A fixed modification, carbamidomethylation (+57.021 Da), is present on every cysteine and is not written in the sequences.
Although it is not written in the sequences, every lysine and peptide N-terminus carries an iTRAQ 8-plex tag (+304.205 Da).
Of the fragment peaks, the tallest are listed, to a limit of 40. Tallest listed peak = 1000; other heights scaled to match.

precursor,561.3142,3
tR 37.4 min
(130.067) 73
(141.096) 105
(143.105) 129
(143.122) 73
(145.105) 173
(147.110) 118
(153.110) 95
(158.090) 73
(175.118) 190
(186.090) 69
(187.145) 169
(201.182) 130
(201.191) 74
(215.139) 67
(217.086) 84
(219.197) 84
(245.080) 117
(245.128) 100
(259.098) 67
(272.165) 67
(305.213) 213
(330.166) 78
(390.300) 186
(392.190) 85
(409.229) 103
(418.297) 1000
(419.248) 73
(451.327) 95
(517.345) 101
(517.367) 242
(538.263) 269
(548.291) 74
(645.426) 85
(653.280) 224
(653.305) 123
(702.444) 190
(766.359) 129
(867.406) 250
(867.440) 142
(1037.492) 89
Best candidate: IVQGLTIDEFSR
Assignment confidence: 99%
PTMs: only the fixed ones | Theoretical neutral mass: 1680.9353 Da | Precursor mass error: -8.7 ppm | Bond coverage: 9 of 11 | Observed mass: 1680.921 Da | Stretches of unproven order: E9-S11
Marked peaks: 418.297 is b1, 538.263 is y4, 867.406 is y7, 517.367 is b2, 653.280 is y5, 305.213 is intact tag, 175.118 is y1, 702.444 is b4, 390.300 is a1, 187.145 is int. LT-CO, 766.359 is y6, 245.128 is y2-NH3, 392.190 is y3-NH3, 645.426 is b3, 330.166 is int. TID, 158.090 is y1-NH3, 215.139 is int. LT

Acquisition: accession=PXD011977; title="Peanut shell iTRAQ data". Organism: Arachis hypogaea. The sample: run type: fraction series; material: shell; extract: high-pH reversed-phase peptide fraction; itraq channels: mixed treatment conditions. Proteins were proteolysed with trypsin. The peptides were measured on TripleTOF 5600.